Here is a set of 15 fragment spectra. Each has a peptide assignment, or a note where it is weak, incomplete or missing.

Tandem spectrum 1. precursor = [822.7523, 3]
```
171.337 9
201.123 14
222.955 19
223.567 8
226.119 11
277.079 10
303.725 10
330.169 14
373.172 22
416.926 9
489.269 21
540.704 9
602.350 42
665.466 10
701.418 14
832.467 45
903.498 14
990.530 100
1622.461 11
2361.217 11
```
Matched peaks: 489.269 is y4+; 602.350 is y5+; 701.418 is y6+; 832.467 is y7+; 903.498 is y8+; 990.530 is y9+; 201.123 is int LS
Interpretation: GVVSDLEGKEFSDLSAMVIDQVK
P(correct): 90%
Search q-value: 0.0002
Protein: Cobalt-precorrin-6Y C(5,15)-methyltransferase (cbiE, A0A060HT52)
Residues: 209-231

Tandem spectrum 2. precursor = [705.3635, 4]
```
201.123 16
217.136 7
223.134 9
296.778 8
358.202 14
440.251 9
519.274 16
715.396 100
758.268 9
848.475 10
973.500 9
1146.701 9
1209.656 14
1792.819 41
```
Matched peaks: 519.274 is y4+; 715.396 is y6+; 358.202 is y6++; 1792.819 is b15+; 201.123 is int IS; 440.251 is int PVKD
Interpretation: KFDYDEISNILHDMAIVVPVKDEK
P(correct): 60%

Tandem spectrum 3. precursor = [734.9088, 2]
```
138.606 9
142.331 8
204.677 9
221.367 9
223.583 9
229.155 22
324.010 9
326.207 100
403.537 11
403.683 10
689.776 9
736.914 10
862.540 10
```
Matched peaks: 229.155 is y2+; 326.207 is y3+
Interpretation: AALLALM[+15.9949]LNESPPL
P(correct): 60%

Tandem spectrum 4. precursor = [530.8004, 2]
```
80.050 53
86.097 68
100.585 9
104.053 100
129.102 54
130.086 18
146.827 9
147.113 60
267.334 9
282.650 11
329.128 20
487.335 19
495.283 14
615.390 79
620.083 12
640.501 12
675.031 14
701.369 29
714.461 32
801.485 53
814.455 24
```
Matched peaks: 147.113 is y1+; 487.335 is y4+; 615.390 is y5+; 714.461 is y6+; 801.485 is y7+; 495.283 is y9++; 129.102 is y1-H2O+; 130.086 is y1-NH3+; 329.128 is b4-H2O+; 86.097 is L/I immonium; 104.053 is M immonium
Interpretation: AGMSVQALRK
P(correct): 99%
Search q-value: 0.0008
Protein: Glutamate dehydrogenase (gdhA, A0A060HPJ2)
Residues: 252-261

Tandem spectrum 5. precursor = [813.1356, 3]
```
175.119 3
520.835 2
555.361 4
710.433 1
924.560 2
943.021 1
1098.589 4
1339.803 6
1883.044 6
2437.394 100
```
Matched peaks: 175.119 is y1+; 520.835 is y9++; 1339.803 is y12+; 1883.044 is y17+; 555.361 is b5+; 1098.589 is b10+; 710.433 is y6-NH3+; 924.560 is y8-NH3+; 2437.394 is p+
Interpretation: IAITRPPFSDGLEVTIVRPTVR
P(correct): 60%

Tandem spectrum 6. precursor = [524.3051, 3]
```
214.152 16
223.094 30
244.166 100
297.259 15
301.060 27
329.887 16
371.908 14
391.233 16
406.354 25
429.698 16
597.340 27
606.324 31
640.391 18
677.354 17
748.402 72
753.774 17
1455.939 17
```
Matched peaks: 244.166 is y2+; 391.233 is y3+; 606.324 is y5+; 677.354 is y6+; 748.402 is y7+; 597.340 is b6+
Interpretation: APLIAMLLAASQFPK
P(correct): 90%
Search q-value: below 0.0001
Protein: Putative [LysW]-lysine/[LysW]-ornithine hydrolase (lysK, A0A060HLK9)
Residues: 95-109

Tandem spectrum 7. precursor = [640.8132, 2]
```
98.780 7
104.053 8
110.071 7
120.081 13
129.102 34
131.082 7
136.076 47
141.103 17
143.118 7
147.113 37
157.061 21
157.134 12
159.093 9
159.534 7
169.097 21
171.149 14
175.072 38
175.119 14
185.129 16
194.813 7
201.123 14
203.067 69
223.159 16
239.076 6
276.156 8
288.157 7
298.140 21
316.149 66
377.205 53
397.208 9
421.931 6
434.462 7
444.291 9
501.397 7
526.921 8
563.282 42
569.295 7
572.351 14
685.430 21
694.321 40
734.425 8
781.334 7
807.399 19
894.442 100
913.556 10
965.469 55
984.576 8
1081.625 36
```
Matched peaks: 147.113 is y1+; 276.156 is y2+; 377.205 is y3+; 563.282 is y4+; 694.321 is y5+; 807.399 is y6+; 894.442 is y7+; 965.469 is y8+; 203.067 is b2+; 316.149 is b3+; 129.102 is y1-H2O+; 298.140 is b3-H2O+; 569.295 is b6-H2O+; 175.072 is a2+; 288.157 is a3+; 157.134 is int LA-CO; 185.129 is int LA; 201.123 is int SL; 104.053 is M immonium; 159.093 is W immonium
Interpretation: SDLASLMWTEK
P(correct): 99%
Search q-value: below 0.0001
Protein: Replication factor C small subunit (rfcS, A0A060HG31)
Residues: 9-19

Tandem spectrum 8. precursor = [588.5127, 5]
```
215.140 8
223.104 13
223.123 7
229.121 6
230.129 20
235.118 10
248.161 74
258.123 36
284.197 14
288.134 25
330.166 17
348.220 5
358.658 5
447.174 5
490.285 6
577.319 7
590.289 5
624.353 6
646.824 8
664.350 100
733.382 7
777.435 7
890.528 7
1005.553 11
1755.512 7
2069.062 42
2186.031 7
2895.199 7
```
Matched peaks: 248.161 is y2+; 490.285 is y4+; 577.319 is y5+; 664.350 is y6+; 777.435 is y7+; 890.528 is y8+; 1005.553 is y9+; 2069.062 is y18+; 284.197 is b3+; 624.353 is b6-H2O+; 215.140 is int TL; 230.129 is int AW-CO; 235.118 is int PH; 258.123 is int AW; 288.134 is int WT; 330.166 is int TLD
Interpretation: VAIAWTLDPHEMRGDKIDLLSSLETK
P(correct): 90%
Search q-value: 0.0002
Protein: UDP-N-acetyl-D-mannosamine dehydrogenase (NVIE_007590, A0A060HHE4)
Residues: 318-343

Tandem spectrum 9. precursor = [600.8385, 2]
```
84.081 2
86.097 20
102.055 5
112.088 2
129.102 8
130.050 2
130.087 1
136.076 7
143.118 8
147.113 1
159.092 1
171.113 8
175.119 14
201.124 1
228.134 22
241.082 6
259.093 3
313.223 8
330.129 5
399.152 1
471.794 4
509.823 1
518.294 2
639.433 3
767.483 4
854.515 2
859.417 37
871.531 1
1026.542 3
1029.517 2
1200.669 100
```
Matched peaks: 175.119 is y1+; 471.794 is y8++; 130.050 is b1+; 259.093 is b2+; 330.129 is b3+; 1026.542 is b9+; 639.433 is y5-NH3+; 767.483 is y6-NH3+; 854.515 is y7-NH3+; 241.082 is b2-H2O+; 399.152 is b4-H2O+; 102.055 is a1+; 1200.669 is p+; 86.097 is L/I immonium; 112.088 is R-NH3 immonium
Interpretation: [+42.0106]-SEASQLLVRR
P(correct): 90%
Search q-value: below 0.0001
Protein: Aspartate carbamoyltransferase regulatory chain (pyrI, A0A060HMZ9)
Residues: 2-11

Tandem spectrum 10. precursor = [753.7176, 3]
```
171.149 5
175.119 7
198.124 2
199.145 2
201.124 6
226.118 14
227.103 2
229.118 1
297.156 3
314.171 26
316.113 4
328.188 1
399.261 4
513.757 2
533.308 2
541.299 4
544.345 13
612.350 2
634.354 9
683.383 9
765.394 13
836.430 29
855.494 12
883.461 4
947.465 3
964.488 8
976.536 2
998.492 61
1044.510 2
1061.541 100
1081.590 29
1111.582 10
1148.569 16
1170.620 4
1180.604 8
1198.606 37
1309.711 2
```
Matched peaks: 175.119 is y1+; 533.308 is y4+; 634.354 is y5+; 765.394 is y6+; 836.430 is y7+; 964.488 is y8+; 1061.541 is y9+; 1148.569 is y10+; 229.118 is b2+; 612.350 is b5+; 683.383 is b6+; 883.461 is b8+; 998.492 is b9+; 1111.582 is b10+; 1198.606 is b11+; 947.465 is y8-NH3+; 1044.510 is y9-NH3+; 1180.604 is b11-H2O+; 201.124 is a2+; 1170.620 is a11+; 198.124 is int PQ-CO; 226.118 is int PQ; 297.156 is int PQA; 316.113 is int AED
Interpretation: IDRNLAAEDLSPQAMTETKR
P(correct): 99%
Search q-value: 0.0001
Protein: Putative chaperonin Hsp60/Cpn60/TCP-1 (NVIE_014730, A0A060HGG3)
Residues: 505-524

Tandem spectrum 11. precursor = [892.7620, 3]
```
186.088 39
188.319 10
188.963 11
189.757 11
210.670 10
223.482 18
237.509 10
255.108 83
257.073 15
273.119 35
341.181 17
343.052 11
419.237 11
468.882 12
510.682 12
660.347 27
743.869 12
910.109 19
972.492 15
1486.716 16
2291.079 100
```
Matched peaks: 660.347 is y5+; 1486.716 is y14+; 743.869 is y14++; 2291.079 is y21+; 186.088 is b2+; 273.119 is b3+; 255.108 is b3-H2O+
Interpretation: ANSISC[+57.0215]TLTEISGGSSHNVTPQKC[+57.0215]K
P(correct): 60%

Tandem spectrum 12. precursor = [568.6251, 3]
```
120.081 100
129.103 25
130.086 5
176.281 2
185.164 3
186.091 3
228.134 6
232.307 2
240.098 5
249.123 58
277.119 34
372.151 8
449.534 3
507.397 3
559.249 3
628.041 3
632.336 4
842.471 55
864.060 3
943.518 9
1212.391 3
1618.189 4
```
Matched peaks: 632.336 is y5+; 842.471 is y7+; 943.518 is y8+; 277.119 is b2+; 129.103 is y1-H2O+; 130.086 is y1-NH3+; 249.123 is a2+; 228.134 is int IN; 372.151 is int NEQ; 120.081 is F immonium
Interpretation: FEINEQTPLNDKQK
P(correct): 90%
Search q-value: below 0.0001
Protein: Putative GTP binding protein (NVIE_006170, A0A060HHK9)
Residues: 277-290

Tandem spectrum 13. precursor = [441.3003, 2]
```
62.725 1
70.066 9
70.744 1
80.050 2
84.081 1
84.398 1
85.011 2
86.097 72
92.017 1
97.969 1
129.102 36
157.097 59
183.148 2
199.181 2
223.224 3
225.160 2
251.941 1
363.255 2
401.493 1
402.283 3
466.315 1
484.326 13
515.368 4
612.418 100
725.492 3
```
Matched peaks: 612.418 is y6+; 725.492 is y7+; 363.255 is y7++; 129.102 is y1-H2O+; 70.066 is P immonium; 84.081 is K-NH3 immonium; 86.097 is L/I immonium
Interpretation: RIAIPIAK
P(correct): 65%

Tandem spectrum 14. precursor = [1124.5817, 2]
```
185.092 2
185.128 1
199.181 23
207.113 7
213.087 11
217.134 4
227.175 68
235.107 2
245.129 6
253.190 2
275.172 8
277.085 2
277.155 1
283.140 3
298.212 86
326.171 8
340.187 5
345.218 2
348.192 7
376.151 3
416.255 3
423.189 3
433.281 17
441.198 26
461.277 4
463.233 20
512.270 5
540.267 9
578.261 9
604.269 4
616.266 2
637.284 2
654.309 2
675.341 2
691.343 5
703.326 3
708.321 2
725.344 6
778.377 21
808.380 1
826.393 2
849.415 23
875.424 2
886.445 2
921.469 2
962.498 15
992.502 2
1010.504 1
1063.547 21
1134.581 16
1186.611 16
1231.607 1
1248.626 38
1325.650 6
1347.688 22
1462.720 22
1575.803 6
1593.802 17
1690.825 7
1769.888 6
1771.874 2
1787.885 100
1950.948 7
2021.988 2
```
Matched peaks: 275.172 is y3+; 463.233 is y5+; 578.261 is y6+; 691.343 is y7+; 778.377 is y8+; 849.415 is y9+; 962.498 is y10+; 1063.547 is y11+; 1134.581 is y12+; 1248.626 is y13+; 1347.688 is y14+; 1462.720 is y15+; 1575.803 is y16+; 1690.825 is y17+; 1787.885 is y18+; 1950.948 is y19+; 2021.988 is y20+; 227.175 is b2+; 298.212 is b3+; 461.277 is b4+; 1231.607 is y13-NH3+; 1769.888 is y18-H2O+; 199.181 is a2+; 433.281 is a4+; 185.092 is int PD-CO; 185.128 is int LA; 207.113 is int AY-CO; 213.087 is int PD; 235.107 is int AY; 326.171 is int PDL; 348.192 is int LAY; 376.151 is int YPD; 441.198 is int PDLD; 540.267 is int PDLDV; 654.309 is int PDLDVN
Interpretation: ILAYPDLDVNATLASIDGMGAK
P(correct): 99%
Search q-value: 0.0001
Protein: Protein SirB1 N-terminal domain-containing protein (NVIE_002410, A0A060HMN0)
Residues: 69-90

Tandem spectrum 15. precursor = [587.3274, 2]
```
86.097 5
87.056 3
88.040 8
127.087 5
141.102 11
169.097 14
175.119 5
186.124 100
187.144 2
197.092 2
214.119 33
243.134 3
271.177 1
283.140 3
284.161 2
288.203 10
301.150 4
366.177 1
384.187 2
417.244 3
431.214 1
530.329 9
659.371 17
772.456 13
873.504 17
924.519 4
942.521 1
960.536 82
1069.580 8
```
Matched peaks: 175.119 is y1+; 288.203 is y2+; 417.244 is y3+; 530.329 is y4+; 659.371 is y5+; 772.456 is y6+; 873.504 is y7+; 960.536 is y8+; 214.119 is b2+; 301.150 is b3+; 271.177 is y2-NH3+; 942.521 is y8-H2O+; 197.092 is b2-NH3+; 283.140 is b3-H2O+; 384.187 is b4-H2O+; 87.056 is a1+; 186.124 is a2+; 243.134 is int IE; 431.214 is int STIE; 86.097 is L/I immonium
Interpretation: NVSTIEIEIR
P(correct): 99%
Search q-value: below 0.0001
Protein: DNA/RNA-binding protein Alba (albA2, A0A060HN46)
Residues: 99-108

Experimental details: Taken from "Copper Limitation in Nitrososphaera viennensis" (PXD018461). The sample was sourced from Nitrososphaera viennensis EN76. The digesting enzyme was trypsin. Run on Q Exactive Plus. Fragment m/z values are singly charged equivalents where a charge could be assigned, and as recorded otherwise.